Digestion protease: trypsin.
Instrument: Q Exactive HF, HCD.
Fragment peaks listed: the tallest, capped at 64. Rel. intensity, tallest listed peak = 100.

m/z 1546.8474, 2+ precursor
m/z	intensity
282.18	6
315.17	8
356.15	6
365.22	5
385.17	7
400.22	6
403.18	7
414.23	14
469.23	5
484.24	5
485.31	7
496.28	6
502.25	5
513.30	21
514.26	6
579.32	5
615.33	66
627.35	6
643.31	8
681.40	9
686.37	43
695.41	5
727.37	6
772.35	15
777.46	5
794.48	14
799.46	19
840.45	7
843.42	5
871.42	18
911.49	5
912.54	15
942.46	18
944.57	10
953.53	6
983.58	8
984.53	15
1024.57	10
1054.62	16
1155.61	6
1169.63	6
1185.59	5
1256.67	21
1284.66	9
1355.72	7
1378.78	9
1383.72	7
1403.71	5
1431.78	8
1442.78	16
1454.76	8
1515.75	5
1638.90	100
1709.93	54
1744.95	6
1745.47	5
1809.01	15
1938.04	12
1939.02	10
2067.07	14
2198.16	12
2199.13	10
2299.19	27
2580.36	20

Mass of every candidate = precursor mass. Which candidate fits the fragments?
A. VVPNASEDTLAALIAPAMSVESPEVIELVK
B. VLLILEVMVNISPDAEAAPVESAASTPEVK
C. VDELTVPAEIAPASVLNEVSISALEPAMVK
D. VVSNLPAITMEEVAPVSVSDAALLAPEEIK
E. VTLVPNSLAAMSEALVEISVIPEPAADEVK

Result: D, VVSNLPAITMEEVAPVSVSDAALLAPEEIK. Matched b and y ion counts: 0 for A, 0 for B, 0 for C, 26 for D and 1 for E.

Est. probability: 90%
Fragment annotation: 282.18 = int(LPA), 315.17 = int(SNL), 356.15 = int(PEE), 400.22 = b4, 414.23 = int(VSNL), 469.23 = int(PEEI), 485.31 = a5, 496.28 = b5-NH3, 513.30 = b5, 615.33 = y5, 643.31 = int(PAITME), 681.40 = b7, 686.37 = y6, 777.46 = b8-NH3, 794.48 = b8, 799.46 = y7, 912.54 = y8, 983.58 = y9, 1054.62 = y10, 1155.61 = b11, 1169.63 = y11, 1256.67 = y12, 1284.66 = b12, 1355.72 = y13, 1383.72 = b13, 1442.78 = y14, 1454.76 = b14, 1638.90 = y16, 1709.93 = y17, 1809.01 = y18, 1938.04 = y19, 2067.07 = y20, 2198.16 = y21, 2299.19 = y22, 2580.36 = y25